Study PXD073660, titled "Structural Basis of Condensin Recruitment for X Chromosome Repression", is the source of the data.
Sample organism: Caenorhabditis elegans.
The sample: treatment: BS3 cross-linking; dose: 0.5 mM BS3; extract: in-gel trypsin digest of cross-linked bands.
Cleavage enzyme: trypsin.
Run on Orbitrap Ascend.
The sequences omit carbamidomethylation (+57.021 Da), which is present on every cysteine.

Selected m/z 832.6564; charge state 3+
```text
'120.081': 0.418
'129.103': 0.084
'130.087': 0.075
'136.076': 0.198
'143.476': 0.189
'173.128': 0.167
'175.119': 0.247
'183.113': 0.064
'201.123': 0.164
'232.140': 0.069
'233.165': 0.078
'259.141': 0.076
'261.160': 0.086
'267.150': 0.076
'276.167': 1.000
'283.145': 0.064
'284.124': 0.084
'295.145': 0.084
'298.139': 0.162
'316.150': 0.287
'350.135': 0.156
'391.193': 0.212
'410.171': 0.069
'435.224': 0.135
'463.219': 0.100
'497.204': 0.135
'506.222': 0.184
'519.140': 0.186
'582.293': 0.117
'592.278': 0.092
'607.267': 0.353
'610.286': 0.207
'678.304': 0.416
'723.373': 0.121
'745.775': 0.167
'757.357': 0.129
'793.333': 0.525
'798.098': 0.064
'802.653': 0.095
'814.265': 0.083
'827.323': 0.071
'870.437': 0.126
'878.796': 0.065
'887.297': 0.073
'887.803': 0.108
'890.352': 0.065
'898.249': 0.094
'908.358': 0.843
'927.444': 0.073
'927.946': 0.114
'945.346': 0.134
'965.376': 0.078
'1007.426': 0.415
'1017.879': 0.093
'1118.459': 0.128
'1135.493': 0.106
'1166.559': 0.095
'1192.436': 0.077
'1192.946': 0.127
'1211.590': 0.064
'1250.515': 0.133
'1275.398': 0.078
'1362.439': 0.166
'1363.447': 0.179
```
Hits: {"ISDFFLFYCDQVDDATDDTR with an iron(III) ion in place of three protons (+52.911 Da) (unlocalised)": "fairly high"}
Protein: Condensin complex subunit 1 (dpy-28, Q9U2M1); Protein positions: 984-1003
Fragment ions:
```text
'120.081': 0.418 "F immonium"
'129.103': 0.084 "unknown"
'130.087': 0.075 "unknown"
'136.076': 0.198 "Y immonium"
'143.476': 0.189 "unknown"
'173.128': 0.167 "a2"
'175.119': 0.247 "y1"
'183.113': 0.064 "b2-H2O"
'201.123': 0.164 "b2"
'232.140': 0.069 "unknown"
'233.165': 0.078 "int FL-CO"
'259.141': 0.076 "y2-NH3"
'261.160': 0.086 "int FL"
'267.150': 0.076 "int FF-CO"
'276.167': 1.000 "y2"
'283.145': 0.064 "unknown"
'284.124': 0.084 "unknown"
'295.145': 0.084 "int FF"
'298.139': 0.162 "b3-H2O"
'316.150': 0.287 "b3"
'350.135': 0.156 "int SDF"
'391.193': 0.212 "y3"
'410.171': 0.069 "int DFF"
'435.224': 0.135 "a4"
'463.219': 0.100 "b4"
'497.204': 0.135 "int SDFF"
'506.222': 0.184 "y4"
'519.140': 0.186 "unknown"
'582.293': 0.117 "a5"
'592.278': 0.092 "b5-H2O"
'607.267': 0.353 "y5"
'610.286': 0.207 "b5"
'678.304': 0.416 "y6"
'723.373': 0.121 "b6"
'745.775': 0.167 "unknown"
'757.357': 0.129 "unknown"
'793.333': 0.525 "y7"
'798.098': 0.064 "unknown"
'802.653': 0.095 "unknown"
'814.265': 0.083 "unknown"
'827.323': 0.071 "unknown"
'870.437': 0.126 "b7"
'878.796': 0.065 "unknown"
'887.297': 0.073 "y14^2"
'887.803': 0.108 "y14^2+i"
'890.352': 0.065 "y8-H2O"
'898.249': 0.094 "unknown"
'908.358': 0.843 "y8"
'927.444': 0.073 "unknown"
'927.946': 0.114 "unknown"
'945.346': 0.134 "unknown"
'965.376': 0.078 "unknown"
'1007.426': 0.415 "y9"
'1017.879': 0.093 "unknown"
'1118.459': 0.128 "y10-NH3"
'1135.493': 0.106 "y10"
'1166.559': 0.095 "unknown"
'1192.436': 0.077 "unknown"
'1192.946': 0.127 "unknown"
'1211.590': 0.064 "unknown"
'1250.515': 0.133 "unknown"
'1275.398': 0.078 "unknown"
'1362.439': 0.166 "unknown"
'1363.447': 0.179 "unknown"
```